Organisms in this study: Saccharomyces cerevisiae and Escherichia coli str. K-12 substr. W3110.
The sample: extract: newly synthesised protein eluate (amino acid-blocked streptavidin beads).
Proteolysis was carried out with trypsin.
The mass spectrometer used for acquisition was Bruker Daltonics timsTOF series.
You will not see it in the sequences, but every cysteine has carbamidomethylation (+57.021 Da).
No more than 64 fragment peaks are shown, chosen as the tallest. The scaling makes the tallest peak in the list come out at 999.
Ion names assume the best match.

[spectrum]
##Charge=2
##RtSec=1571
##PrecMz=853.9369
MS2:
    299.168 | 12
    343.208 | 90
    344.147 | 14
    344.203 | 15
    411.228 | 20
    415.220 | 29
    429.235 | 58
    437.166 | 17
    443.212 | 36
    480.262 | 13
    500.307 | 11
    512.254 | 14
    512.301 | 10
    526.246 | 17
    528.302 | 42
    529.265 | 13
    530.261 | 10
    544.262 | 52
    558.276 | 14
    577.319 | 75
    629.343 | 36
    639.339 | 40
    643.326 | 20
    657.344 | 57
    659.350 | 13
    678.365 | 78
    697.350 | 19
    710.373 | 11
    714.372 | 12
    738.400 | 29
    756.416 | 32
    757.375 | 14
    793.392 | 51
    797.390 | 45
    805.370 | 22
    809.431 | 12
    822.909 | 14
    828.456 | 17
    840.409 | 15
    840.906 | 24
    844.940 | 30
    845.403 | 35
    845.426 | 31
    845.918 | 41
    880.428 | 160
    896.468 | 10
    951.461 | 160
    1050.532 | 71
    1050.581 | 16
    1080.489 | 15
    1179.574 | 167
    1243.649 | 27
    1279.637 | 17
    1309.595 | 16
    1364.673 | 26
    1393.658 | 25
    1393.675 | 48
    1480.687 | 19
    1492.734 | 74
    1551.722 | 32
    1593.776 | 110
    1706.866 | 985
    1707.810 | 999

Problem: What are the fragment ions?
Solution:
- y3, 343.208
- internal DVE, 344.147
- b4-H2O, 411.228
- internal TVDV, 415.220
- b4, 429.235
- internal VDVE, 443.212
- y4, 480.262
- a5, 500.307
- b5, 528.302
- y5, 577.319
- b6-H2O, 639.339
- b6, 657.344
- y6, 678.365
- b7-H2O, 738.400
- b7, 756.416
- y7, 793.392
- y15^2+, 797.390
- b8-H2O, 809.431
- p-H2O^2+, 844.940
- p-NH3^2+, 845.426
- y8, 880.428
- b9-H2O, 896.468
- y9, 951.461
- y10, 1050.532
- y11, 1179.574
- b13, 1364.673
- y13, 1393.675
- y14, 1492.734
- y15, 1593.776
- p, 1706.866

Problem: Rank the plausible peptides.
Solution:
* ITVDVEVASDTPHPAR	high

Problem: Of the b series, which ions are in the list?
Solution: b4, b5, b6, b7 and b13.